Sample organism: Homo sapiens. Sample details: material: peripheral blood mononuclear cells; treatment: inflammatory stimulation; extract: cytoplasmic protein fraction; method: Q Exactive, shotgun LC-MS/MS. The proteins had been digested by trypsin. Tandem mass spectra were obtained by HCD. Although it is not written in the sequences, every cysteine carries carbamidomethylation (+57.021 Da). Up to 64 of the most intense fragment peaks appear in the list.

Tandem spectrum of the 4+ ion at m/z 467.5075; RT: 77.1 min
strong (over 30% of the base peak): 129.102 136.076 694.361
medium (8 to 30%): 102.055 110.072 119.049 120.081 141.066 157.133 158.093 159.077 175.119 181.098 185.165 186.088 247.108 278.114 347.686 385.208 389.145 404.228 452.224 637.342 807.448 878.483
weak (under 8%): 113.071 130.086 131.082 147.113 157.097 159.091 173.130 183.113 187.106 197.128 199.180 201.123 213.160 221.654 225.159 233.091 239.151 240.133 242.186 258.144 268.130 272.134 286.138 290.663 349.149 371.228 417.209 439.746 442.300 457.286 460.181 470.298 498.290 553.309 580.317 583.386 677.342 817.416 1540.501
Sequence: LKEVLEYNAIGGKYNR, very high, 98%
Modified residues: none | Precursor error: +0.5 ppm | Measured neutral mass: 1866.001 Da | Order not fixed by the main ion series: L1-K2, E6-N8, Y14-N15
Peak assignments:
* 175.119 = y1
* 452.224 = y3
* 580.317 = y4
* 290.663 = y4^2+
* 637.342 = y5
* 694.361 = y6
* 347.686 = y6^2+
* 807.448 = y7
* 404.228 = y7^2+
* 878.483 = y8
* 439.746 = y8^2+
* 242.186 = b2
* 371.228 = b3
* 470.298 = b4
* 583.386 = b5
* 158.093 = y1-NH3
* 272.134 = y2-NH3
* 677.342 = y6-NH3
* 225.159 = b2-NH3
* 442.300 = a4
* 185.165 = int. VL-CO
* 186.088 = int. NA
* 213.160 = int. VL
* 240.133 = int. KE-H2O
* 258.144 = int. KE
* 278.114 = int. YN
* 349.149 = int. YNA
* 102.055 = imm(E)
* 136.076 = imm(Y)